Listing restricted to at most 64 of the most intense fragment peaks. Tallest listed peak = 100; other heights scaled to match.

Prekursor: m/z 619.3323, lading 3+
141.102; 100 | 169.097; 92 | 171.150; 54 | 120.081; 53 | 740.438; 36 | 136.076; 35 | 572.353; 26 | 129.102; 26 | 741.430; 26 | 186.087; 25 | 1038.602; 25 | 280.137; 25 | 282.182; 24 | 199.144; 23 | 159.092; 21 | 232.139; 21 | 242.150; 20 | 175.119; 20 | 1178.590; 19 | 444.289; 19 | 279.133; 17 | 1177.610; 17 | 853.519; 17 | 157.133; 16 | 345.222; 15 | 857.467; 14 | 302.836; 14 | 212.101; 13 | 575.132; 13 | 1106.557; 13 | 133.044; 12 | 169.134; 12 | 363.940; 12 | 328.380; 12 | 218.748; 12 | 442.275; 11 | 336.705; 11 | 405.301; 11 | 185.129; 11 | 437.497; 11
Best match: APPAIQTASYFHQVIGR
Conf.: high
Could also be: none
Elemental formula: C85H130N24O23 | Intensity explained: 51% | Backbone bonds with an ion: 8 of 16 | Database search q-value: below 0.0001 | Protein: Macrolide-specific ABC-type efflux carrier (macB, B4EV80) | Residues: 236-252 | Taxon: Proteus mirabilis
What each peak is:
120.08 imm F
136.08 imm Y
141.10 a2
157.13 int. AI-CO
169.10 b2
175.12 y1
185.13 int. AI
232.14 y2
242.15 int. IQ
282.18 int. PAI
345.22 y3
444.29 y4
572.35 y5
1106.56 y9
1177.61 y10
Apparently also in the isolation window: VVGQLGQILGPR, 2+, precursor 618.87. Ions: b2 199.14, y4 442.28, y7 740.44, y8 853.52, y10 1038.60

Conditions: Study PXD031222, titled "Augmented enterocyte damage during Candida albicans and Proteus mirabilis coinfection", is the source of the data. Organisms in this study: Candida albicans and Proteus mirabilis HI4320. Sample details: strain: HI4320; medium: KBM cell culture medium; treatment: none (unconditioned medium); time: 5 h. Enzymatic digestion was performed using trypsin. The mass spectrometer was Q Exactive HF.